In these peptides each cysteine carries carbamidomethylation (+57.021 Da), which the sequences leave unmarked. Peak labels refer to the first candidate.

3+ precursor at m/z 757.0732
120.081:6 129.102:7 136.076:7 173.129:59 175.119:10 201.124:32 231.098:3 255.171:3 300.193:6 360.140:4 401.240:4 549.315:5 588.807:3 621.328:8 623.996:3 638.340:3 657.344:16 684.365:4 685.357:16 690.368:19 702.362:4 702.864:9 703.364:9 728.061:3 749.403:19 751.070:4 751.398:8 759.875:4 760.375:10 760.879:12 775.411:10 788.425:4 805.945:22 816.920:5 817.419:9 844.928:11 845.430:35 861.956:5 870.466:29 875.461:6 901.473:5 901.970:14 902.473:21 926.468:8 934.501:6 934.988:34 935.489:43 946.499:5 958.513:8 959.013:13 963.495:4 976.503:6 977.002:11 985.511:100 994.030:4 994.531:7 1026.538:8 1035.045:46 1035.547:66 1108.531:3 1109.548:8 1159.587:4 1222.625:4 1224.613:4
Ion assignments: 175.119 y1 +R, 549.315 y4 +FLN, 775.411 y6 +PE, 621.328 y9(2+) +YFR, 685.357 y10(2+) +Q, 749.403 y11(2+) +K, 805.945 y12(2+) +L, 870.466 y13(2+) +E, 934.988 y14(2+) +E, 985.511 y15(2+) +T, 657.344 y15(3+), 1035.045 y16(2+) +V, 690.368 y16(3+), 728.061 y17(3+) +L, 201.124 b2 +SL, 300.193 b3 +V, 401.240 b4 +T, 1224.613 y9-17, 861.956 y13-17(2+), 926.468 y14-17(2+), 976.503 y15-18(2+), 977.002 y15-17(2+), 1026.538 y16-17(2+), 173.129 a2, 751.070 prec-18(3+), 751.398 prec-17(3+), 231.098 int TE, 360.140 int TEE, 120.081 immonium F, 136.076 immonium Y, 935.489 y14(2+) iso1, 1035.547 y16(2+) iso1
Putative IDs: {"SLVTEELKQYFRPEFLNR": 0.99}
Modified residues: none | Elemental formula: C104H161N27O30 | Monoisotopic mass: 2268.1903 Da | Precursor error: +3.3 ppm | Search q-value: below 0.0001 | Order not shown by the fragments: Y10-R12, P13-E14, F15-N17

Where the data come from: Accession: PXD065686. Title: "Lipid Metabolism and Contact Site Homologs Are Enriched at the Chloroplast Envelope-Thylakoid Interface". Species of origin: Lathyrus oleraceus. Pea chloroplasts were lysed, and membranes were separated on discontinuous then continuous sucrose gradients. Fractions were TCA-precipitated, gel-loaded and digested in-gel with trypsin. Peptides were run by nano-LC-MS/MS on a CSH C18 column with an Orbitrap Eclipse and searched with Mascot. Recorded for this sample: material: chloroplast membrane fraction; extract: sucrose gradient membrane fraction, in-gel tryptic digest. The peptides result from digestion with trypsin. Instrument for these spectra: Orbitrap Eclipse.